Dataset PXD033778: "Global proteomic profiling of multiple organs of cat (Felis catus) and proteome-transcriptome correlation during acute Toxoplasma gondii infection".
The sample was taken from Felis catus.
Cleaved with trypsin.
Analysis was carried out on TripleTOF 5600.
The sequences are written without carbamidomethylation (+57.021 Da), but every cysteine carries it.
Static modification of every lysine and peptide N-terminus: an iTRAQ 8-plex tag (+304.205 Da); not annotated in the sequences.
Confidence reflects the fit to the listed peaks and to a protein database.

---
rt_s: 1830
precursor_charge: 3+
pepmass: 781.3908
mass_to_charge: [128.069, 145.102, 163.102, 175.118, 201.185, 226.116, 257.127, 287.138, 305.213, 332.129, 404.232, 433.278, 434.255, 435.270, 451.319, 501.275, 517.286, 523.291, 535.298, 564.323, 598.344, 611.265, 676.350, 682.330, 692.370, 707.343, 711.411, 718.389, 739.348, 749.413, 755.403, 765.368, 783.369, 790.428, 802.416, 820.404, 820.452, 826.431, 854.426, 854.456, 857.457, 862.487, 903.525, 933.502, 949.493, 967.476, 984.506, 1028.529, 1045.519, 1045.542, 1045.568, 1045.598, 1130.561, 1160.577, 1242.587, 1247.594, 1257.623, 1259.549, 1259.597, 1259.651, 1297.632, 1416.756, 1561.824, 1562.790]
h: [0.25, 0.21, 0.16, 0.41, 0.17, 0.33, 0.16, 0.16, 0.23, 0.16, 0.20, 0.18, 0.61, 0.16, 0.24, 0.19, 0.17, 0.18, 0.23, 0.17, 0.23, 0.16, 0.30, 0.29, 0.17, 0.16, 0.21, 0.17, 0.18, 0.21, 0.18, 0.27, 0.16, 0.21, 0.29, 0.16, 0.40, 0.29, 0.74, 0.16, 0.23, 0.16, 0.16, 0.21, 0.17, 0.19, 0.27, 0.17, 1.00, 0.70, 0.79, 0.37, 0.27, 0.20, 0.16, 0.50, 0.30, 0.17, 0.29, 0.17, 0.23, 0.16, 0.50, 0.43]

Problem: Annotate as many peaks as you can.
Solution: 175.118 = y1 +R, 435.270 = y3 +LF, 564.323 = y4 +E, 692.370 = y5 +Q, 1045.542 = y8 +PQQ, 1160.577 = y9 +D, 1247.594 = y10 +S, 434.255 = b1 +E, 535.298 = b2 +T, 682.330 = b3 +M(+15.99), 854.426 = b5 +TA, 1297.632 = b9, 802.416 = y6-H2O, 1028.529 = y8-NH3, 517.286 = b2-H2O, 765.368 = b4-H2O, 790.428 = b5-CH4SO, 949.493 = b6-H2O, 826.431 = a5, 305.213 = intact tag

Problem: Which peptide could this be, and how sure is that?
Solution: ETM(+15.99)TALQSDPQQQELFR, almost certain

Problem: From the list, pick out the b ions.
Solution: b1, b2, b3, b5 and b9.

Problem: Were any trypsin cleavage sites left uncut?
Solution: There are none.

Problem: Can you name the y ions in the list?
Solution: y1, y3, y4, y5, y8, y9 and y10.